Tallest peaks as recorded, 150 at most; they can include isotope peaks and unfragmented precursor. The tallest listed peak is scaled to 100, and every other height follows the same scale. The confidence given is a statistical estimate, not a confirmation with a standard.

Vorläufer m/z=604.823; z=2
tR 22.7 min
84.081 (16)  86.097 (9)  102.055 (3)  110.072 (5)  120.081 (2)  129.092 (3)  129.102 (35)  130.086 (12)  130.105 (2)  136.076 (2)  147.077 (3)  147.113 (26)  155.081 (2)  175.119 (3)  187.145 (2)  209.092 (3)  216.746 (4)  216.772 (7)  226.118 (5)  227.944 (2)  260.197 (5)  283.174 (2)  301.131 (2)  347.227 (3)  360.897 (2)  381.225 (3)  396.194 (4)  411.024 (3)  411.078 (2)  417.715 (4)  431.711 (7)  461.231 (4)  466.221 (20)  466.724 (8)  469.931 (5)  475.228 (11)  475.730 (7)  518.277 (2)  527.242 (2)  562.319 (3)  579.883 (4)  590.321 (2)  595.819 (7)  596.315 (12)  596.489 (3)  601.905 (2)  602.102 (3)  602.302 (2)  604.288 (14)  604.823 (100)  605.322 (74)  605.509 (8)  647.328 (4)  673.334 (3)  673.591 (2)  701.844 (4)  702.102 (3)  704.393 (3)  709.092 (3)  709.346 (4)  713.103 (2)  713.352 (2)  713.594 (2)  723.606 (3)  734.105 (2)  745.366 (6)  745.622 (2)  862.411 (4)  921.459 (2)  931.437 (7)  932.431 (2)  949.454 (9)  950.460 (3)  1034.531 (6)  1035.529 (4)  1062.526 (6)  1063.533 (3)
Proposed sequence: (-17.03)-QIRHESGASIK
Probability correct: 0.99
Calculated monoisotopic mass: 1207.6309 Da
Bond coverage: 7 of 10
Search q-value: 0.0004
From protein: Heterogeneous nuclear ribonucleoprotein K (Hnrnpk, P61979)
Protein's organism: Mus musculus
Measured neutral mass: 1207.631 Da
Order taken from the database: Q1-R3, S6-G7
Fragment ions: 84.081 (imm(K-17)), 86.097 (imm(L/I)), 102.055 (imm(E)), 110.072 (imm(H)), 129.102 (y1-18), 130.086 (y1-17), 130.105 (y1-18 isotope), 147.113 (y1), 260.197 (y2), 347.227 (y3), 381.225 (b3), 396.194 (b7^2), 431.711 (b8^2), 466.221 (b9-18^2), 466.724 (b9-18^2 isotope), 475.228 (b9^2), 475.730 (b9^2 isotope), 518.277 (b4), 562.319 (y6), 595.819 (precursor-18^2), 596.315 (precursor-17^2), 604.823 (precursor^2), 605.322 (precursor^2 isotope), 647.328 (b5), 862.411 (b8), 921.459 (a9), 931.437 (b9-18), 949.454 (b9), 950.460 (b9 isotope), 1034.531 (a10), 1035.529 (a10 isotope), 1062.526 (b10), 1063.533 (b10 isotope)

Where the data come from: Taxon: Mus musculus. Recorded for this sample: strain: NRAS-mutated mouse melanoma cells; material: cultured melanoma cells; medium: HAM F-12 with 10% fetal bovine serum; extract: anti-ARAF immunoprecipitation, on-bead tryptic digest. Cleaved with trypsin. Instrument: Q Exactive HF-X (fragmentation by HCD).